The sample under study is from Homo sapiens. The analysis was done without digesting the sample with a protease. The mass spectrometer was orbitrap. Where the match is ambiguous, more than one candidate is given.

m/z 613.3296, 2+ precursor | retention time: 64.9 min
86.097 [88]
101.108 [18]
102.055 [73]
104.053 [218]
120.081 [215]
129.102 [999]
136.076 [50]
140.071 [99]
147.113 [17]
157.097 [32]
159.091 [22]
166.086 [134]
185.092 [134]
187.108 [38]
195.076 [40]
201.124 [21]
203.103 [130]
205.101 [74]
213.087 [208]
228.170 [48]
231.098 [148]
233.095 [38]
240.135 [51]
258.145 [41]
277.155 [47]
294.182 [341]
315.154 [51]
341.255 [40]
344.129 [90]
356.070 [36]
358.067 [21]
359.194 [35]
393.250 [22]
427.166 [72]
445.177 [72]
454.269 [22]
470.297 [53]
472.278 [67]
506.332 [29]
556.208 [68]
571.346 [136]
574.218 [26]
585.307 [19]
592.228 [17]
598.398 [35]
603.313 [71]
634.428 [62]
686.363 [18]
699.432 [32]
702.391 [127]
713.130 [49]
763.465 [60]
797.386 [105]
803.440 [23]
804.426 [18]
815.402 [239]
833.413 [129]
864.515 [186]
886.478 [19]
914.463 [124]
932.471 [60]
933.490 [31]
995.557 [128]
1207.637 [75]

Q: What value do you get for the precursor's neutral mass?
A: Using (m/z − 1.00728) × 2, the mass is 1224.645 Da.

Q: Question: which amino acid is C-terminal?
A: It is phenylalanine (F).

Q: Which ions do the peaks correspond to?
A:
* 166.09 = y(1)
* 294.18 = y(2)
* 393.25 = y(3)
* 506.33 = y(4)
* 634.43 = y(5)
* 763.47 = y(6)
* 864.52 = y(7)
* 995.56 = y(8)
* 231.10 = b(2)
* 592.23 = b(5)
* 833.41 = b(7)
* 932.47 = b(8)
* 277.16 = y(2)-NH3
* 213.09 = b(2)-H2O
* 344.13 = b(3)-H2O
* 445.18 = b(4)-H2O
* 574.22 = b(5)-H2O
* 815.40 = b(7)-H2O
* 914.46 = b(8)-H2O
* 102.06 = a(1)
* 203.10 = a(2)
* 205.10 = internal TM-CO
* 228.17 = internal VK
* 233.10 = internal TM
* 240.14 = internal EK-H2O
* 258.15 = internal EK
* 341.26 = internal KLV
* 359.19 = internal TEK
* 470.30 = internal EKLV
* 472.28 = internal TEKL
* 86.10 = Imm-L/I
* 101.11 = Imm-K
* 104.05 = Imm-M
* 120.08 = Imm-F

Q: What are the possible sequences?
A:
1) ETMTEKLVKF (99%)